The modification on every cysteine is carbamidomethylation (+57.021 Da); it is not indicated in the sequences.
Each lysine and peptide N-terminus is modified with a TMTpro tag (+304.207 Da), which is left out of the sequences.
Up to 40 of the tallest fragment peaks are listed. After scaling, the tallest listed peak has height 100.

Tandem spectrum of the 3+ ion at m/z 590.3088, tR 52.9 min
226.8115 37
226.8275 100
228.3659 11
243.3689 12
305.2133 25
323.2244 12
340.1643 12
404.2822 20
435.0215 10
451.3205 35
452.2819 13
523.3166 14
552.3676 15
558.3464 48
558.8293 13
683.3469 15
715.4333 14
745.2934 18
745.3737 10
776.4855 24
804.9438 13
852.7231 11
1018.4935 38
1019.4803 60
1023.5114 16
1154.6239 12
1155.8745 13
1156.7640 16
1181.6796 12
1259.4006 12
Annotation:
451.3205 → y1
305.2133 → intact tag
683.3469 → b3
552.3676 → y2
715.4333 → y3
523.3166 → b2
452.2819 → b1
Rank 1: FACNQEYTK
Match confidence: high, 99%
Molecular formula: C66[13C]14H123N15[15N]4O23S
Precursor mass error: -3.7 ppm
Explained intensity: 20%
Cleavages seen: 6 of 8
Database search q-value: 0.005
Protein match: Uncharacterized protein (Bd0161, Q6MRC7)
Position in protein: 266-274
Taxon: Bdellovibrio bacteriovorus
Order taken from the database: N4-E6

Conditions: Sample: Bdellovibrio bacteriovorus HD100. Proteolysis was carried out with trypsin. Spectrometer: Orbitrap Fusion Lumos.